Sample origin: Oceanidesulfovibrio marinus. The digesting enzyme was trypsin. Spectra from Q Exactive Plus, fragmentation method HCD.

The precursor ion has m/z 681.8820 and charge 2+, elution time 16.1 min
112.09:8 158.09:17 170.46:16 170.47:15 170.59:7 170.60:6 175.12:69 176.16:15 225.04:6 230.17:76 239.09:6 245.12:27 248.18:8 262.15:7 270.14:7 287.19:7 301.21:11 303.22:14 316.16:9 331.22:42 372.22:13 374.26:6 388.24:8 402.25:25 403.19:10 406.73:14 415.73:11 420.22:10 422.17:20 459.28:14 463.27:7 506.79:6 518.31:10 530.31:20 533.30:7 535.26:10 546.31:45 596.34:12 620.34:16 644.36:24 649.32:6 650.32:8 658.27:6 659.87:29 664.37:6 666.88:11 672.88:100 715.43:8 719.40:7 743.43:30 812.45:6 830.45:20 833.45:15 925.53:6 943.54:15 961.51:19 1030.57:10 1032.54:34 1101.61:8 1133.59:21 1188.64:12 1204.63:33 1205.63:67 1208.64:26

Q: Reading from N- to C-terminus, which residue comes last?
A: R = arginine.

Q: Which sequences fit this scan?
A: [TMT6plex]-TAQNVSLSASR, probability 0.99

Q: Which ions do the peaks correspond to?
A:
175.12: y1 +R
262.15: y2 +S
420.22: y4 +SA
533.30: y5 +L
620.34: y6 +S
719.40: y7 +V
833.45: y8 +N
961.51: y9 +Q
1032.54: y10 +A
331.22: b1 +[TMT6plex]-T
402.25: b2 +A
530.31: b3 +Q
644.36: b4 +N
743.43: b5 +V
830.45: b6 +S
943.54: b7 +L
1030.57: b8 +S
1101.61: b9 +A
1188.64: b10 +S
158.09: y1-NH3
245.12: y2-NH3
316.16: y3-NH3
403.19: y4-NH3
812.45: b6-H2O
925.53: b7-H2O
303.22: a1
374.26: a2
715.43: a5
672.88: p-H2O++
112.09: R-NH3 immonium
230.17: whole tag

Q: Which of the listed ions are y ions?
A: y1, y2, y4, y5, y6, y7, y8, y9 and y10.

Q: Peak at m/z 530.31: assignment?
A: Peak at m/z 530.31, assigned b3: the first 3 residues (TAQ), charge 1+.

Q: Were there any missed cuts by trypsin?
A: No missed cleavages.

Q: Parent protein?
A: 4Fe-4S dicluster domain-containing protein (E8L03_11885, A0ABX6NG82), residues 262 to 272; number of other genes with the same peptide: 1.